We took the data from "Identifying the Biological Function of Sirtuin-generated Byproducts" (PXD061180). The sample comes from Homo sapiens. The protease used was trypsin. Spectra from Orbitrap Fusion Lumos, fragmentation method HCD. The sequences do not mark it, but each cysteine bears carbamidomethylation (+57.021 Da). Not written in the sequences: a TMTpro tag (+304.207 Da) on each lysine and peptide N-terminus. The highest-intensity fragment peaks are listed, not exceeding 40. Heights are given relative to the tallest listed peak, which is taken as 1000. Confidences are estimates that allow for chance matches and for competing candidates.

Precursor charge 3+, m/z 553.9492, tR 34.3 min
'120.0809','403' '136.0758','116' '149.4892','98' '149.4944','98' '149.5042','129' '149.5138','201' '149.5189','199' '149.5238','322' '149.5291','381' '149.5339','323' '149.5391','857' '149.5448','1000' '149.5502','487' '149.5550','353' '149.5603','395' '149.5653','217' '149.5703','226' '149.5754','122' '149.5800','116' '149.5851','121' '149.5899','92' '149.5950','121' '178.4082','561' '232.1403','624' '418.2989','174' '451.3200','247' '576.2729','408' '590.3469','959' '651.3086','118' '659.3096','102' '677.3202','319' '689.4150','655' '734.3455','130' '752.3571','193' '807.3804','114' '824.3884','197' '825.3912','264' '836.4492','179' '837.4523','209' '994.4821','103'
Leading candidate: IGDVM[+15.9949]FTGTADGR
How sure: 99%
Lower-ranked matches: -
Molecular formula: C64[13C]7H115N17[15N]2O24S
Mass error: -0.1 ppm
Intensity explained: 34%
From protein: Adipocyte plasma membrane-associated protein (APMAP, Q9HDC9)
Measured neutral mass: 1658.826 Da
Annotation: 590.35 b3; 689.42 b4; 232.14 y2; 576.27 y6; 120.08 imm(F); 677.32 y7; 824.39 y8; 836.45 b5; 418.30 b1; 659.31 y7-H2O